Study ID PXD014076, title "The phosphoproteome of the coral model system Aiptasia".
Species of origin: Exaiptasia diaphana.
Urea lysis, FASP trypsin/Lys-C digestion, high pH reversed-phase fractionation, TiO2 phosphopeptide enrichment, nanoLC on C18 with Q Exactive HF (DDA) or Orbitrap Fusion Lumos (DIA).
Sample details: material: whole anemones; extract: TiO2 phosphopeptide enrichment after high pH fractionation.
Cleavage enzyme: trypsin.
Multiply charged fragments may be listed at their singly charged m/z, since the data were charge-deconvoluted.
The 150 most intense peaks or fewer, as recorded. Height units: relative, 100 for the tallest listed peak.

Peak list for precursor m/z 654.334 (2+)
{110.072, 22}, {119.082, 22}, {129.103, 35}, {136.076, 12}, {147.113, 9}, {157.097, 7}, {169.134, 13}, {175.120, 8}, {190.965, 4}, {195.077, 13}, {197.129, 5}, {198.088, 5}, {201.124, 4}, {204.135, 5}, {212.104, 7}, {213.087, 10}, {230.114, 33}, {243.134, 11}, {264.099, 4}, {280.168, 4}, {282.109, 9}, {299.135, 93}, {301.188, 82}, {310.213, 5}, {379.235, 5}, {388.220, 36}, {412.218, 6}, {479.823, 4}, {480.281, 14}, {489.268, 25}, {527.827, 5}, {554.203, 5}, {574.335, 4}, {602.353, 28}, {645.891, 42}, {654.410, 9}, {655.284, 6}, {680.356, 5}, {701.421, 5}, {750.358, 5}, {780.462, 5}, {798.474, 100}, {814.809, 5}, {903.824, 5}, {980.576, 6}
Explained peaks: y1 (147.11); y2 (204.14); y3 (301.19); y4 (388.22); y5 (489.27); y6 (602.35); y7 (701.42); y8 (798.47); b2 (230.11); y1-H2O (129.10); y8-H2O (780.46); y10-H3PO4 (980.58); b2-H2O (212.10); b2-NH3 (213.09); b3-H3PO4 (299.14); b4-H3PO4 (412.22); internal PV-CO (169.13); internal PV (197.13); internal LPV (310.21)
Best match: TQS(+79.97)LPVLTSPGK (prob. 0.99)
Chemical formula: C54H95N14O21P; Monoisotopic mass: 1306.6534 Da; Explained intensity: 68%; Taxon: Exaiptasia diaphana; Observed mass: 1306.653 Da; Order taken from the database: T1-Q2, S3-L4